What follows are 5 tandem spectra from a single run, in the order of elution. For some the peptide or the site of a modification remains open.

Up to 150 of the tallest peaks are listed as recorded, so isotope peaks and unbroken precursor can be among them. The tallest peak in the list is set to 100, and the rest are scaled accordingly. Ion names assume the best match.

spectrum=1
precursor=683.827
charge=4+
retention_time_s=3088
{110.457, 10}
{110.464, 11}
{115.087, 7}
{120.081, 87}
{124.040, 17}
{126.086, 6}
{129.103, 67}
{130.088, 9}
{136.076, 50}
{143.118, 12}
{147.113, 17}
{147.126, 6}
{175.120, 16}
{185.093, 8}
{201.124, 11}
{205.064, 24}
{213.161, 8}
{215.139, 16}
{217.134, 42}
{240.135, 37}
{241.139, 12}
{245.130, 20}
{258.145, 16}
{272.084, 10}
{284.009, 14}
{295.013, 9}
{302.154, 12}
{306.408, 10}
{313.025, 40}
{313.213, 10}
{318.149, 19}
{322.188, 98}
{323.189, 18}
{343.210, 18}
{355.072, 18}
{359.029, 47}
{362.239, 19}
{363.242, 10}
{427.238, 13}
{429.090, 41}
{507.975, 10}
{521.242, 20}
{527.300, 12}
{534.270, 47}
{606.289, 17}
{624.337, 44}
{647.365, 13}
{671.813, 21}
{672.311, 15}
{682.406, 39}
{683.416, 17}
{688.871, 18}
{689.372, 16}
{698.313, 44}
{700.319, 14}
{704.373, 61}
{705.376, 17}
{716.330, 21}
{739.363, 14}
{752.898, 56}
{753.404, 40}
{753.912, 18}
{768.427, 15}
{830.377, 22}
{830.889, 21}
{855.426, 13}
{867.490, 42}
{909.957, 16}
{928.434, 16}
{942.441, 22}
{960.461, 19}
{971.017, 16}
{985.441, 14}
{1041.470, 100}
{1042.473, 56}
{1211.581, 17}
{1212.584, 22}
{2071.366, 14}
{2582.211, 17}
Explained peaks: y1 +K = 147.113; y3 +SK = 362.239; y5 +FD = 624.337; y6 +D = 739.363; y10 = 1041.470; y10^2 = 521.242; y12 +GL = 1211.581; y12^2 = 606.289; y13^2 +M = 671.813; y16^2 +GM[Oxidation]I = 830.377; y18^2 +FL = 960.461; b2 +EK = 258.145; b7 = 716.330; y1-18 = 129.103; y1-17 = 130.088; b2-18 = 240.135; b4-17^2 = 185.093; b7-18 = 698.313; b9-18 = 942.441; int(IMG) = 302.154; int(LGM[Oxidation]) = 318.149; imm(F) = 120.081; b2-18 iso1 = 241.139; y3 iso1 = 363.242; y13^2 iso1 = 672.311; y10 iso1 = 1042.473; y12 iso1 = 1212.584
Leading candidate: EKAGQSDPFLGM[Oxidation]IMGLGGGMDFDSKK
Match confidence: 0.85
Could also be: none
Intensity explained: 40%; Cleavages seen: 11 of 25; Observed mass: 2731.279 Da

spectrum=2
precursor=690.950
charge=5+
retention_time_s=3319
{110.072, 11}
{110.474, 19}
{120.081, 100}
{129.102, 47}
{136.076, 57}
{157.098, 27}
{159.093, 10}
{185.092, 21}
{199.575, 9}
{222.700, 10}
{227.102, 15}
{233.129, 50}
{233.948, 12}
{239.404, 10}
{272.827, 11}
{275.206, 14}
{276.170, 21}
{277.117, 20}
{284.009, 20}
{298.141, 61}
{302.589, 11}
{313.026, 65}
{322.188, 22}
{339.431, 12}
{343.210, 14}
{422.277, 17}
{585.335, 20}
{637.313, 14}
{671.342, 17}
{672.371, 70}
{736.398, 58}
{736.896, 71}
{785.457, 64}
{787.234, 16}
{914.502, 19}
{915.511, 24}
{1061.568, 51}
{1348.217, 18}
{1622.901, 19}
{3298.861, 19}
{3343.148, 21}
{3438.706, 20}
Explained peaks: y2 +KK = 275.206; y3 +F = 422.277; y4 +Y = 585.335; y5 +S = 672.371; y6 +I = 785.457; y7 +E = 914.502; y8 +F = 1061.568; y12^2 = 736.398; b2 +SP = 185.092; y1-18 = 129.102; a2 = 157.098; int(PE) = 227.102; int(FK) = 276.170; int(FE) = 277.117; int(PEA) = 298.141; int(PYPEAI) = 671.342; imm(H) = 110.072; imm(F) = 120.081; imm(Y) = 136.076; y12^2 iso1 = 736.896
Leading candidate: SPSTGLYDN[Deamidated]LEKYHLPYPEAIFEISYFKK
Match confidence: 0.85
Could also be: none
Intensity explained: 65%; Cleavages seen: 9 of 28; Observed mass: 3449.714 Da

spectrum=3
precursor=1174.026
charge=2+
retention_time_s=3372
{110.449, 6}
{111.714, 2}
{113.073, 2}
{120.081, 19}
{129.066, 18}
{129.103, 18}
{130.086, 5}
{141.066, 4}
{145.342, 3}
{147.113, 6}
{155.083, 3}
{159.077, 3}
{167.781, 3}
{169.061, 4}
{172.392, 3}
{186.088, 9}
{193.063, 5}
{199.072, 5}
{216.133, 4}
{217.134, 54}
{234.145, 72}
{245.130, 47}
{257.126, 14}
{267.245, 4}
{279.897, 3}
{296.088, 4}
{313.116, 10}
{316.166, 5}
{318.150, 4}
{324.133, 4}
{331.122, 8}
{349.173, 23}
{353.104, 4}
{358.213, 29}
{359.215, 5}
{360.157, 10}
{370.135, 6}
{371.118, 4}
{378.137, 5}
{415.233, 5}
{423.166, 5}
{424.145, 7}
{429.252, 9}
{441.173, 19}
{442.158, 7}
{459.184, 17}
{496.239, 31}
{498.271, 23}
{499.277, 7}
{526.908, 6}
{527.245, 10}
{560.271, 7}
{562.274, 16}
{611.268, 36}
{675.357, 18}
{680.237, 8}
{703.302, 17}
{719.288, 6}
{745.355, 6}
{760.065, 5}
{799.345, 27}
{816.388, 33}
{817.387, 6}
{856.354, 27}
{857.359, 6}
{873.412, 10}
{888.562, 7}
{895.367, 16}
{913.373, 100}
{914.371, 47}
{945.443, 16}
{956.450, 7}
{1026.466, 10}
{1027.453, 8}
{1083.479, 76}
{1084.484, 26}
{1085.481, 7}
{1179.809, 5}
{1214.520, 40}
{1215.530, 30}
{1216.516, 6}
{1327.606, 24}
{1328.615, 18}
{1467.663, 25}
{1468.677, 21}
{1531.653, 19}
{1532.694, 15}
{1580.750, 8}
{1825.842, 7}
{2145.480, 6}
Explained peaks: y1 +K = 147.113; y2 +S = 234.145; y3 +D = 349.173; y4 +F = 496.239; y5 +D = 611.268; y8 +GGM = 856.354; y9 +G = 913.373; y10 +L = 1026.466; y11 +G = 1083.479; y12 +M = 1214.520; y13 +I = 1327.606; y15 +GM[Oxidation] = 1531.653; b2 +AG = 129.066; b3 +Q = 257.126; b5 +SD = 459.184; b7 +PF = 703.302; b8 +L = 816.388; b9 +G = 873.412; y1-18 = 129.103; y1-17 = 130.086; y2-18 = 216.133; y9-18 = 895.367; y15-64 = 1467.663; y16-64 = 1580.750; b5-18 = 441.173; b5-17 = 442.158; b10-64 = 956.450; int(GQ) = 186.088; int(PF-28) = 217.134; int(PF) = 245.130; int(LGM[Oxidation]) = 318.150; int(PFL) = 358.213; int(DPF) = 360.157; int(PFLG) = 415.233; int(PFLGM[Oxidation]) = 562.274; int(PFLGM[Oxidation]I) = 675.357; imm(F) = 120.081; int(PFL) iso1 = 359.215; b8 iso1 = 817.387; y8 iso1 = 857.359; y9 iso1 = 914.371; y11 iso1 = 1084.484; y11 iso2 = 1085.481; y12 iso1 = 1215.530; y13 iso1 = 1328.615; y15-64 iso1 = 1468.677
Leading candidate: AGQSDPFLGM[Oxidation]IMGLGGGMDFDSK
Match confidence: 0.99
Could also be: none
Intensity explained: 78%; Cleavages seen: 17 of 22; Observed mass: 2346.037 Da

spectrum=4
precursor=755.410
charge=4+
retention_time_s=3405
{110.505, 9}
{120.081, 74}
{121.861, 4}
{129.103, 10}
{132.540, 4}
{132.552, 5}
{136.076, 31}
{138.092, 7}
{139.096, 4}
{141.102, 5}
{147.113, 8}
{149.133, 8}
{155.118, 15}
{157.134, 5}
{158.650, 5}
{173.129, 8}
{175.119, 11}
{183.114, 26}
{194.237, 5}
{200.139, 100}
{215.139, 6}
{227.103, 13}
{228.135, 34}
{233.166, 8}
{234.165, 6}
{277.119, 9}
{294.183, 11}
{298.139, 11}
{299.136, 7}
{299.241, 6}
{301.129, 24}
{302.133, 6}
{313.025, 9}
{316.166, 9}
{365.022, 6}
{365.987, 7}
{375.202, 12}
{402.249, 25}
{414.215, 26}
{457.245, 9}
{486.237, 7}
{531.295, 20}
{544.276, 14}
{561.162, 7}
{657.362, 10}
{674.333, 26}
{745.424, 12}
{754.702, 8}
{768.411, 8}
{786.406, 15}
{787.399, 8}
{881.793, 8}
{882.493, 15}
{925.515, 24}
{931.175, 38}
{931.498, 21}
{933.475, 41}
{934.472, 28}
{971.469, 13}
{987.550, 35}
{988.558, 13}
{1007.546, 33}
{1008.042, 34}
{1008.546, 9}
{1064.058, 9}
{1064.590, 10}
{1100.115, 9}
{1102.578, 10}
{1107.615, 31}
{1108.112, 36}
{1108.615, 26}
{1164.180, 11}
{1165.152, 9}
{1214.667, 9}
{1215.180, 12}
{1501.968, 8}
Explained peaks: y1 +R = 175.119; y4 +GVA = 402.249; y5 +E = 531.295; y7 +TL = 745.424; y9 +EL = 987.550; y10 +D = 1102.578; y18^2 = 1007.546; y20^2 +SL = 1107.615; y22^2 +TL = 1214.667; y25^3 +FSQ[Deamidated] = 931.175; b2 +NL = 228.135; b3 +F = 375.202; b7-18 = 787.399; a2 = 200.139; int(TL) = 215.139; imm(F) = 120.081; y9 iso1 = 988.558; y18^2 iso1 = 1008.042; y18^2 iso2 = 1008.546; y20^2 iso1 = 1108.112; y20^2 iso2 = 1108.615
Leading candidate: NLFSQ[Deamidated]TLSLGSQKERLLDELTLEGVAR
Match confidence: 0.80
Could also be: NLFSQTLSLGSQKERLLDELTLEGVAR isolated at M+1 (prob. 0.05)
A deamidated peptide is hard to tell from a heavier isotope of the unmodified one.
Observed mass: 3017.611 Da

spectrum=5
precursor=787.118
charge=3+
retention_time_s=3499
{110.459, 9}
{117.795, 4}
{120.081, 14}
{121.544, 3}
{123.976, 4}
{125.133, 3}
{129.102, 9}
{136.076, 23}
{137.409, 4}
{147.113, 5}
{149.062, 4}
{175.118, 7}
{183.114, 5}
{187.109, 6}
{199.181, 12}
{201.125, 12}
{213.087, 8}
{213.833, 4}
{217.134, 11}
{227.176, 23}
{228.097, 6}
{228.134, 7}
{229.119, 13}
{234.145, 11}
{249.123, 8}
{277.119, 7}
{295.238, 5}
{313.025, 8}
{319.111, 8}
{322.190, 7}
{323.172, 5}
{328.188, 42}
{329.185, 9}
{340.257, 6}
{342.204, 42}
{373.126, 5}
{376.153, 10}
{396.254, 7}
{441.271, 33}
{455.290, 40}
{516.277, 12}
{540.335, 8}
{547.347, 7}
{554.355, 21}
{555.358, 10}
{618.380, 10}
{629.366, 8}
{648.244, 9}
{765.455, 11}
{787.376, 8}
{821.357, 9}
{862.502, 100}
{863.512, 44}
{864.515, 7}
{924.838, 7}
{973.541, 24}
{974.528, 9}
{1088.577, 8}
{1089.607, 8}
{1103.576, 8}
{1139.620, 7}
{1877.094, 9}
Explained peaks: y1 +K = 147.113; y2 +S = 234.145; y5 +SLI = 547.347; y6 +A = 618.380; y7 +F = 765.455; y8 +P = 862.502; b3 +VDL = 328.188; b4 +L = 441.271; b5 +L = 554.355; y1-18 = 129.102; y9-17 = 973.541; a2 = 187.109; int(SLQ) = 329.185; int(LLL) = 340.257; int(DLL) = 342.204; int(DLLL) = 455.290; int(PFASLI) = 629.366; imm(F) = 120.081; b5 iso1 = 555.358; y8 iso1 = 863.512; y8 iso2 = 864.515
Leading candidate: VDLLLVMGTSLQVQPFASLISK
Match confidence: 0.90
Could also be: none
Intensity explained: 58%; Cleavages seen: 9 of 21; Observed mass: 2358.332 Da

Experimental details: The sample was prepared from Homo sapiens. The protease used was trypsin. Precursor fragmentation: HCD.